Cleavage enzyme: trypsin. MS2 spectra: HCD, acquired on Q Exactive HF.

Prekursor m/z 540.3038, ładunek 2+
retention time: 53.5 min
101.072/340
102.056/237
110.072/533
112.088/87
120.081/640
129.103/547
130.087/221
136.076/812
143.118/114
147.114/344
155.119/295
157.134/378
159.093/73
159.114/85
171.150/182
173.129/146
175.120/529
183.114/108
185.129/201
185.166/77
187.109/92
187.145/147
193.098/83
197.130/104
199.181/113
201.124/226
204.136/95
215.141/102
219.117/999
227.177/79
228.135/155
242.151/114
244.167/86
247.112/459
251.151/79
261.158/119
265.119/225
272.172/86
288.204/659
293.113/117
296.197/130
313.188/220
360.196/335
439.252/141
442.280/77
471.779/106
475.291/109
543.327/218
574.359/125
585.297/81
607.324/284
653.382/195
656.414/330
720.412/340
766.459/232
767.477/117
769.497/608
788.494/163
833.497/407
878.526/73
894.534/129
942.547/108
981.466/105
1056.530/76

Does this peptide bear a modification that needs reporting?
Yes; oxidation on M1 and oxidation on M6.

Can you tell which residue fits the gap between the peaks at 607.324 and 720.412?
The step is 113.088; leucine or isoleucine (L/I) has residue mass 113.084 and matches it.

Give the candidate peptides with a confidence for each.
M[+15.9949]VLLTM[+15.9949]IAR, probability 99%

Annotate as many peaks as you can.
175.12  y1 +R
607.32  y5
720.41  y6 +L
833.50  y7 +L
247.11  b2 +M[+15.9949]V
360.20  b3 +L
442.28  y4-CH4SO
543.33  y5-CH4SO
656.41  y6-CH4SO
769.50  y7-CH4SO
183.11  b2-CH4SO
296.20  b3-CH4SO
219.12  a2
112.09  imm. R-NH3

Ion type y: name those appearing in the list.
y1, y5, y6 and y7.

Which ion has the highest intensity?
For m/z 219.117, the assignment is a2: the first 2 residues (MV), charge 1+, minus CO.